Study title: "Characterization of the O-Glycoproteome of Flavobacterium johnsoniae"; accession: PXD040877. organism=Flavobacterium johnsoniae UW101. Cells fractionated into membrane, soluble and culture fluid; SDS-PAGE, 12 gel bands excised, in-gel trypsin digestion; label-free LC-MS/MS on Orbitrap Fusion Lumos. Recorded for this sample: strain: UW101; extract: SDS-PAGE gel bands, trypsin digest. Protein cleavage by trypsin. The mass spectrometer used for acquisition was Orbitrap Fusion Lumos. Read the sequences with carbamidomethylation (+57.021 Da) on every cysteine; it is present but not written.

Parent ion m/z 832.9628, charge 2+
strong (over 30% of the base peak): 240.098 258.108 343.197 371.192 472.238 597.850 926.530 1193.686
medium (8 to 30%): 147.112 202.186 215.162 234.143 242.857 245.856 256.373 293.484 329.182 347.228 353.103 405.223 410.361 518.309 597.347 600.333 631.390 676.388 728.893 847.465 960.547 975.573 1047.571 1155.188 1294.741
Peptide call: [+42.0106]-TNITPAVHIITDLSK [90%]
Molecular formula: C74H125N19O24 | Calculated monoisotopic mass: 1663.9145 Da | Mass error: -2.1 ppm | Backbone bonds with an ion: 8 of 14 | Protein's organism: Flavobacterium johnsoniae | Stretches of unproven order: T1-N2, P5-V7, H8-I9, I10-D12
Assigned peaks: 147.112 -> y1+; 234.143 -> y2+; 240.098 -> b2-H2O+; 258.108 -> b2+; 329.182 -> int(NIT); 343.197 -> a3+; 347.228 -> y3+; 371.192 -> b3+; 405.223 -> int(PAVH); 472.238 -> b4+; 518.309 -> int(PAVHI); 597.347 -> y11++; 597.850 -> y11++ 13C; 631.390 -> int(PAVHII); 676.388 -> y6+; 926.530 -> y8+; 1193.686 -> y11+; 1294.741 -> y12+